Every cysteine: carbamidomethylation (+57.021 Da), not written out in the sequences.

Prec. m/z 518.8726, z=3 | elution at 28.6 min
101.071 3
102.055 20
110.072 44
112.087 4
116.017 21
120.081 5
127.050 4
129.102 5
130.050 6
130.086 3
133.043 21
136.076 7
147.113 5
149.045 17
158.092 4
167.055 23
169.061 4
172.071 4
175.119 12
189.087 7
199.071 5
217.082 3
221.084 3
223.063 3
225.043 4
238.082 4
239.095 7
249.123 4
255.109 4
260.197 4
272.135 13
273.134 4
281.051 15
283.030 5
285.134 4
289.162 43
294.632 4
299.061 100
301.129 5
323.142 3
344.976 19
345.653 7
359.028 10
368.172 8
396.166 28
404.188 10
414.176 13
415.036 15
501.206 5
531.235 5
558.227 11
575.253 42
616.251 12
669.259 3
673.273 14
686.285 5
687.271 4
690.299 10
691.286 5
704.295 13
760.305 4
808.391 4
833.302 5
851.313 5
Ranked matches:
1) EFHYGGCEGNDNR: 99%
Mods: only the fixed ones
Monoisotopic mass: 1553.5954 Da
Precursor mass error: +0.4 ppm
Matched intensity: 51%
Organism: Brugia malayi
Labelled peaks:
101.071 3 ?
102.055 20 a1
110.072 44 immonium H
112.087 4 immonium R-NH3
116.017 21 ?
120.081 5 immonium F
127.050 4 ?
129.102 5 ?
130.050 6 ?
130.086 3 ?
133.043 21 immonium C(cam)
136.076 7 immonium Y
147.113 5 ?
149.045 17 ?
158.092 4 y1-NH3
167.055 23 ?
169.061 4 ?
172.071 4 internal GN
175.119 12 y1
189.087 7 ?
199.071 5 ?
217.082 3 ?
221.084 3 ?
223.063 3 ?
225.043 4 ?
238.082 4 ?
239.095 7 ?
249.123 4 a2
255.109 4 ?
260.197 4 ?
272.135 13 y2-NH3
273.134 4 internal HY-CO
281.051 15 ?
283.030 5 ?
285.134 4 internal FH
289.162 43 y2
294.632 4 ?
299.061 100 ?
301.129 5 internal HY
323.142 3 ?
344.976 19 ?
345.653 7 ?
359.028 10 ?
368.172 8 ?
396.166 28 b3-H2O
404.188 10 y3
414.176 13 b3
415.036 15 ?
501.206 5 y4-NH3
531.235 5 ?
558.227 11 y5-NH3
575.253 42 y5
616.251 12 b5-H2O
669.259 3 ?
673.273 14 b6-H2O
686.285 5 y6-H2O
687.271 4 y6-NH3
690.299 10 ?
691.286 5 b6
704.295 13 y6
760.305 4 ?
808.391 4 ?
833.302 5 b7-H2O
851.313 5 b7

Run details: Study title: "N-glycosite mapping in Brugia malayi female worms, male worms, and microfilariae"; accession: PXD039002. Species: Brugia malayi. The study maps N-linked glycosylation sites across the proteome of the filarial parasite Brugia malayi at three host stages: adult female worms, adult male worms and microfilariae. Tryptic peptides were deglycosylated with PNGase F in 18O water, either without enrichment (total) or after Fbs1-GYR enrichment of N-glycopeptides. Each stage sample was a pooled lysate analysed in technical triplicate. Recorded for this sample: material: whole worms; time: adult female; treatment: PNGase F deglycosylation in 18O water; extract: total tryptic peptides (no enrichment). Digestion protease: trypsin. The mass spectrometer used was Q Exactive, with HCD as the fragmentation method.